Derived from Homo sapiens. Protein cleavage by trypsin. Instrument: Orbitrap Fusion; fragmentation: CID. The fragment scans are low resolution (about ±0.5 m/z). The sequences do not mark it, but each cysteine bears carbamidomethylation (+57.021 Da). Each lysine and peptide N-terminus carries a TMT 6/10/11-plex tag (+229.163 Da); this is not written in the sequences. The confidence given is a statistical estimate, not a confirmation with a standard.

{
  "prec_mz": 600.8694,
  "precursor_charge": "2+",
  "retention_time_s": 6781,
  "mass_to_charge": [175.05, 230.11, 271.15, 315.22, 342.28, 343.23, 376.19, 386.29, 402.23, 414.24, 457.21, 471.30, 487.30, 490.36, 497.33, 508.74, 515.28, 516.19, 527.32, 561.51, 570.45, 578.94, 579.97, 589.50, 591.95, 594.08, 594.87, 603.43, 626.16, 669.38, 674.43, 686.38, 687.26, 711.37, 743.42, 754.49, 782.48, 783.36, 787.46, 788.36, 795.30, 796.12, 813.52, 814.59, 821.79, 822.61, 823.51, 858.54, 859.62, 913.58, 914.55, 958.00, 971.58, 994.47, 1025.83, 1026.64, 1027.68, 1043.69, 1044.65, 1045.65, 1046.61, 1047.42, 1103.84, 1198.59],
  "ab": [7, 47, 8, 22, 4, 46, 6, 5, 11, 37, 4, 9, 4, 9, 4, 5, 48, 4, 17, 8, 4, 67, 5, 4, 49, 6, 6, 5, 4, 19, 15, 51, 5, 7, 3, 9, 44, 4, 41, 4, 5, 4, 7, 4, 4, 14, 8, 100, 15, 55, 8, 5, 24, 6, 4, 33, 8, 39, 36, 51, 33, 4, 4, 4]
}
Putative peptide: LATPGLMIR
Confidence: confident, 99%
Monoisotopic mass: 1199.7263 Da | Precursor mass error: -1.7 ppm | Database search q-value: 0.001 | From protein: Sodium/potassium-transporting ATPase subunit beta-2 (ATP1B2, P14415) | Protein positions: 77-85 | Organism: Homo sapiens | Observed mass: 1199.724 Da
Ion assignments:
m/z 175.05: y1
m/z 686.38: y6
m/z 787.46: y7
m/z 858.54: y8
m/z 343.23: b1
m/z 414.24: b2
m/z 515.28: b3
m/z 669.38: b5
m/z 782.48: b6
m/z 913.58: b7
m/z 1026.64: b8
m/z 271.15: y2-NH3
m/z 402.23: y3-NH3
m/z 497.33: b3-H2O
m/z 315.22: a1
m/z 386.29: a2
m/z 487.30: a3
m/z 754.49: a6
m/z 591.95: p-H2O²⁺
m/z 516.19: b3+i
m/z 687.26: y6+i
m/z 783.36: b6+i
m/z 788.36: y7+i
m/z 859.62: y8+i
m/z 914.55: b7+i
m/z 1027.68: b8+i